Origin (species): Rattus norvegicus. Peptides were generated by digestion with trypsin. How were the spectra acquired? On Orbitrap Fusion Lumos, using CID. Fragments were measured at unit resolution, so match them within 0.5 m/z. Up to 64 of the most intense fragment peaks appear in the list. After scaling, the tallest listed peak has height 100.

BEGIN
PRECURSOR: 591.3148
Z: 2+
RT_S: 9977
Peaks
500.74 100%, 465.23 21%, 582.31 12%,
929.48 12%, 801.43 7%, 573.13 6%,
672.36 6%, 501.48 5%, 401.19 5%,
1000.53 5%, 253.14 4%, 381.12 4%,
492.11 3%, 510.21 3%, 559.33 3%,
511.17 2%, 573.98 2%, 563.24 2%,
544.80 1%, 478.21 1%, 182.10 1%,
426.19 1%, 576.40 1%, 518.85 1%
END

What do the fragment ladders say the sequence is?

The precursor m/z of 591.3148 at charge 2+ translates to a neutral mass of 1180.615 Da.

y series, read from the C-terminus, starting from water plus a proton (19.018):
y1 182.10: +163.08 = Y
y2 253.14: +71.04 = A
y3 381.12: +127.98 = Q
y4 510.21: +129.09 = E
Taking the last y ion from MH+ leaves 671.41 = a gap that this step does not resolve

b ions in order from the N-terminus, measured from a proton (1.007):
b ion 559.33: +558.32 = a gap that this step does not resolve
b ion 672.36: +113.03 = L/I
b ion 801.43: +129.07 = E
b ion 929.48: +128.05 = Q
b ion 1000.53: +71.05 = A
Interval from the last b ion to the full peptide (MH+ less H2O): 163.08 = Y

So far the sequence reads [558.32 Da]LEQAY, with masses in place of the unread parts. L stands for leucine or isoleucine, which have the same mass.

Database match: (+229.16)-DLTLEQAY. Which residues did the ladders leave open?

558.32 = (+229.16)-DLT (calculated 558.322)
Total: 1180.618 Da calculated, 1180.615 Da from the precursor.

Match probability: 99%
Interpreted peaks:
- y1, 182.10
- y2, 253.14
- y3, 381.12
- y4-H2O, 492.11
- y4, 510.21
- b3, 559.33
- parent-H2O++, 582.31
- b4, 672.36
- b5, 801.43
- b6, 929.48
- b7, 1000.53